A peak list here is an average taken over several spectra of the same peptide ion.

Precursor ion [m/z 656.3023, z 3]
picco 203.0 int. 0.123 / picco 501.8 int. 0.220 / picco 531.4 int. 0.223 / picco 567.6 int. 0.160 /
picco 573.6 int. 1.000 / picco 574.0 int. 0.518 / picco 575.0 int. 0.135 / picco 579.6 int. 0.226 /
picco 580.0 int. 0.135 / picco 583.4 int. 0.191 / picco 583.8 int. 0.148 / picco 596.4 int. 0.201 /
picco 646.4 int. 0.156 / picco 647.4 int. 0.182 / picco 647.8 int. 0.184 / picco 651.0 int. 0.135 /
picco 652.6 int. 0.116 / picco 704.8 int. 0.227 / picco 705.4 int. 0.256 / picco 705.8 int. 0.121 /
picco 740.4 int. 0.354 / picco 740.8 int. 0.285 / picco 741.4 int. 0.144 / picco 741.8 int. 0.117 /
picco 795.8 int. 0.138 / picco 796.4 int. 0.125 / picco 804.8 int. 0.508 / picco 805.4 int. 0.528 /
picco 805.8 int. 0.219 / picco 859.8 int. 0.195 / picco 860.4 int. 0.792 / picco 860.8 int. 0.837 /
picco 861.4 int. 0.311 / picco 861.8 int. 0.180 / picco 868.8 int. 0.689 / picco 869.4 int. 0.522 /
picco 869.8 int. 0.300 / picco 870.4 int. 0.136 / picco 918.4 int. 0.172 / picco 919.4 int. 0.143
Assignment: MVQEADQYRAEDEVQR, probability 99%
PTMs: none
Formula: C80H127N25O31S
Theoretical neutral mass: 1965.8851 Da
Bond coverage: 10 of 15
Order taken from the database: R9-E11, E13-R16
Identified fragments:
picco 203.0 int. 0.123 [a2] / picco 501.8 int. 0.220 [y8++] / picco 531.4 int. 0.223 [y4] / picco 567.6 int. 0.160 [?] /
picco 573.6 int. 1.000 [?] / picco 574.0 int. 0.518 [?] / picco 575.0 int. 0.135 [?] / picco 579.6 int. 0.226 [?] /
picco 580.0 int. 0.135 [?] / picco 583.4 int. 0.191 [y9++] / picco 583.8 int. 0.148 [?] / picco 596.4 int. 0.201 [?] /
picco 646.4 int. 0.156 [y5] / picco 647.4 int. 0.182 [?] / picco 647.8 int. 0.184 [y10++] / picco 651.0 int. 0.135 [?] /
picco 652.6 int. 0.116 [?] / picco 704.8 int. 0.227 [y11++] / picco 705.4 int. 0.256 [?] / picco 705.8 int. 0.121 [?] /
picco 740.4 int. 0.354 [y12++] / picco 740.8 int. 0.285 [?] / picco 741.4 int. 0.144 [?] / picco 741.8 int. 0.117 [?] /
picco 795.8 int. 0.138 [?] / picco 796.4 int. 0.125 [?] / picco 804.8 int. 0.508 [y13++] / picco 805.4 int. 0.528 [?] /
picco 805.8 int. 0.219 [?] / picco 859.8 int. 0.195 [?] / picco 860.4 int. 0.792 [?] / picco 860.8 int. 0.837 [?] /
picco 861.4 int. 0.311 [?] / picco 861.8 int. 0.180 [?] / picco 868.8 int. 0.689 [y14++] / picco 869.4 int. 0.522 [?] /
picco 869.8 int. 0.300 [?] / picco 870.4 int. 0.136 [?] / picco 918.4 int. 0.172 [y15++] / picco 919.4 int. 0.143 [?]

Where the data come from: The specimen is from Danio rerio. The spectra were recorded with CID fragmentation. Expect fragment mass errors of up to 0.5 m/z.